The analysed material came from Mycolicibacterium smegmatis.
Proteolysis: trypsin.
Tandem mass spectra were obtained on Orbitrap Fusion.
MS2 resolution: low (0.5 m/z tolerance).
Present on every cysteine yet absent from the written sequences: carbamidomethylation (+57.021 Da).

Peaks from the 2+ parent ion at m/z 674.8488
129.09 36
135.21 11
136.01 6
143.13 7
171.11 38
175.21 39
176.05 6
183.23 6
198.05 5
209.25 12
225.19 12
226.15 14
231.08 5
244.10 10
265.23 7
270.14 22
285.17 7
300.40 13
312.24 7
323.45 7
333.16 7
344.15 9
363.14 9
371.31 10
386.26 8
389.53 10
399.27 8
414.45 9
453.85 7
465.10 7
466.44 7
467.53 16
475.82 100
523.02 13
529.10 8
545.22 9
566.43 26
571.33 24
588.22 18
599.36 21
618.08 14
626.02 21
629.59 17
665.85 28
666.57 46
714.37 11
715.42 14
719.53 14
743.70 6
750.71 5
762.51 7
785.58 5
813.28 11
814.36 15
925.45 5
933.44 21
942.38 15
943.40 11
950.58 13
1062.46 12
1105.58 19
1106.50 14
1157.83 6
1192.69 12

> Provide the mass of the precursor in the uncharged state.
A neutral mass of 1347.683 Da follows from (m/z − 1.00728) × 2.

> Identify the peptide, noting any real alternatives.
{"VAVEPQHPCRR": "near certain"}

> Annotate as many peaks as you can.
175.21: y1
588.22: y4
363.14: y5²⁺
950.58: y7
475.82: y7²⁺
171.11: b2
270.14: b3
399.27: b4
571.33: y4-NH3
933.44: y7-NH3
1062.46: y8-NH3
143.13: a2
371.31: a4
665.85: prec-H2O²⁺

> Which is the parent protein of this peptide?
Alcohol dehydrogenase GroES-like protein (MSMEI_3521, I7GBQ6), residues 118 to 128 (shared; other genes: 1).

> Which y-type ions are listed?
y1, y4, y5 and y7.

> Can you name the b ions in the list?
b2, b3 and b4.

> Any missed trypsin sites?
1 in total, after R10.